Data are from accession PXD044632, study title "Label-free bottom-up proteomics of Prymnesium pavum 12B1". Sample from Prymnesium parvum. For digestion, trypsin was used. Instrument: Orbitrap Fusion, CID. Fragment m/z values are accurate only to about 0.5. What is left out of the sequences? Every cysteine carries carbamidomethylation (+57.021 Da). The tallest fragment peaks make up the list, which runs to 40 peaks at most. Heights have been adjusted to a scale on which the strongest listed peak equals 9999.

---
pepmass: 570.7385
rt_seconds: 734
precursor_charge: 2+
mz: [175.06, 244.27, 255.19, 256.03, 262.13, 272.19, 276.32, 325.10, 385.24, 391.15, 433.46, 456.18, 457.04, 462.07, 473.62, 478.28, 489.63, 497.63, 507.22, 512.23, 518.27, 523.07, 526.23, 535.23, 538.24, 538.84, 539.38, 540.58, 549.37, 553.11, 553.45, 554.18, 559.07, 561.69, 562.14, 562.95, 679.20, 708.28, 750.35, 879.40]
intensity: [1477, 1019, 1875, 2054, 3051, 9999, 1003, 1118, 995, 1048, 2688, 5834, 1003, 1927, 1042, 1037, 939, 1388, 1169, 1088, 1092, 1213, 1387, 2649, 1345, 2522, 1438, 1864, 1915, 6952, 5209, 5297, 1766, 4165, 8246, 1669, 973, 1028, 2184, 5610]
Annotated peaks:
ion	m/z
y1 +R	175.06
y4 +GNS	433.46
y6 +M(ox)V	679.20
y7 +A	750.35
y8 +E	879.40
b3 +TCE	391.15
b4 +A	462.07
b6 +M(ox)V	708.28
y2 or b2	262.13
parent-H2O++	562.14
Leading candidate: TCEAM(ox)VGNSR - 99%
Elemental formula: C42H73N15O18S2; Calculated monoisotopic mass: 1139.4699 Da; Mass error: -6.6 ppm; Intensity explained: 28%; Bond coverage: 5 of 9; Protein: 2Fe-2S ferredoxin-type domain-containing protein (AB1Y20_023564, A0AB34JHF9); Protein positions: 111-120; Order not shown by the fragments: T1-C2, M5-V6, G7-S9